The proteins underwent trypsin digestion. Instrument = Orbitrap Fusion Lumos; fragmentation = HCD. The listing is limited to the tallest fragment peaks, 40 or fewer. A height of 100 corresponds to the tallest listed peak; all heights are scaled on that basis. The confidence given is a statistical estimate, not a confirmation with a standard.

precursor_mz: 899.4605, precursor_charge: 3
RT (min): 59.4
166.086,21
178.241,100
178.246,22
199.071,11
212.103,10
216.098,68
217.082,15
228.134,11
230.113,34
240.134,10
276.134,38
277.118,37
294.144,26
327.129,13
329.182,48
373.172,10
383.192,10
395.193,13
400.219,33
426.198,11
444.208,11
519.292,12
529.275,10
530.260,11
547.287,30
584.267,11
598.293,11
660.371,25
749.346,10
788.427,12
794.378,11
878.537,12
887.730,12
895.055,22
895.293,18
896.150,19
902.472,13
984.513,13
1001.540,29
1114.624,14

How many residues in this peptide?
24 amino acid residues.

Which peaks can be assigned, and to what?
166.086 = y1 | 294.144 = y2 | 395.193 = y3 | 216.098 = b2 | 329.182 = b3 | 400.219 = b4 | 547.287 = b5 | 660.371 = b6 | 788.427 = b7 | 902.472 = b8 | 1001.540 = b9 | 1114.624 = b10 | 276.134 = y2-H2O | 277.118 = y2-NH3 | 749.346 = y7-H2O | 199.071 = b2-NH3 | 383.192 = b4-NH3 | 529.275 = b5-H2O | 530.260 = b5-NH3 | 984.513 = b9-NH3 | 519.292 = a5 | 212.103 = internal TQ-H2O | 217.082 = internal DT | 228.134 = internal NI | 230.113 = internal TQ | 373.172 = internal GTVD | 444.208 = internal VDTQ

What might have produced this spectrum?
1. TNIAFLQNVLNNQQFLAGTVDTQF [high, 99%]